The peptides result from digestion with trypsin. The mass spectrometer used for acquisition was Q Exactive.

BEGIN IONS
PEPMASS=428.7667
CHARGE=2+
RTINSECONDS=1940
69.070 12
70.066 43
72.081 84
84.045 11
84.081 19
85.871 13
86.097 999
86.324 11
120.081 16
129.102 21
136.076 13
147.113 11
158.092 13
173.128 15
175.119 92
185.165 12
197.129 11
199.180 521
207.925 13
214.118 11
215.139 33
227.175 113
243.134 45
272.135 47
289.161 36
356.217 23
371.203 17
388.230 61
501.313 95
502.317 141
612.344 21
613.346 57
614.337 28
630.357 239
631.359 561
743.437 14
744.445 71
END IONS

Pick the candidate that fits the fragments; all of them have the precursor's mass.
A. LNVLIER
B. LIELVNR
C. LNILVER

Choice B, LIELVNR.

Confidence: confident
Marked peaks: imm V = 72.081; imm E-18 = 84.045; imm L/I = 86.097; y1-17 = 158.092; y1 = 175.119; a2 = 199.180; int(VN) = 214.118; int(IE-28) = 215.139; b2 = 227.175; int(IE) = 243.134; y2-17 = 272.135; y2 = 289.161; b3 = 356.217; y3-17 = 371.203; y3 = 388.230; y4 = 501.313; y5-18 = 612.344; y5 = 630.357; y6 = 743.437